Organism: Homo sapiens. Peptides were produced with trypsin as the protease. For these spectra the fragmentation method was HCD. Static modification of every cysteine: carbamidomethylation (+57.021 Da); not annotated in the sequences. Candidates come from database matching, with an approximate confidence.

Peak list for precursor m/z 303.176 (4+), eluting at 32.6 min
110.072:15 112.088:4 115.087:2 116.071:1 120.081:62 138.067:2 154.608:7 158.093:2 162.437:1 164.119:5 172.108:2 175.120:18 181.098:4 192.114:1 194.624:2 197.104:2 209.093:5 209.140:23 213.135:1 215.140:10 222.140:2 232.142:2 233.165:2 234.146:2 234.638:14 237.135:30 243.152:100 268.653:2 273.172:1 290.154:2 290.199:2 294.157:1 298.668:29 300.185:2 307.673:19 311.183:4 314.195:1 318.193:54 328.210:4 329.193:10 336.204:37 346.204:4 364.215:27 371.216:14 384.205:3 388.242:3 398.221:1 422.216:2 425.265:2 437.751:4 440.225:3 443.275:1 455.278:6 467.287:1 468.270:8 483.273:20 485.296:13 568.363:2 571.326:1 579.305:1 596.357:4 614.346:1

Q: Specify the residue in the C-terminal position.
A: Arginine [R].

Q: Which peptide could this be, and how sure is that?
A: HVVFLEPGRR (confident, 99%)

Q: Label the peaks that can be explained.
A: 110.07 (Imm-H); 112.09 (Imm-R-NH3); 120.08 (Imm-F); 158.09 (y1-NH3); 162.44 (y4³⁺); 175.12 (y1); 194.62 (y3²⁺); 209.14 (a2); 234.64 (y4-NH3²⁺); 237.14 (b2); 243.15 (y4²⁺); 298.67 (y5-H2O²⁺); 307.67 (y5²⁺); 311.18 (PGR internal); 314.20 (y2-NH3); 318.19 (b3-H2O); 336.20 (b3); 364.22 (y6²⁺); 371.22 (y3-NH3); 388.24 (y3); 437.75 (y7²⁺); 440.23 (EPGR internal); 455.28 (a4); 467.29 (y4-H2O); 468.27 (y4-NH3); 483.27 (b4); 485.30 (y4); 568.36 (a5); 596.36 (b5)

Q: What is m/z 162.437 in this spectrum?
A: The ion y4³⁺ accounts for m/z 162.437: the last 4 residues (PGRR), charge 3+.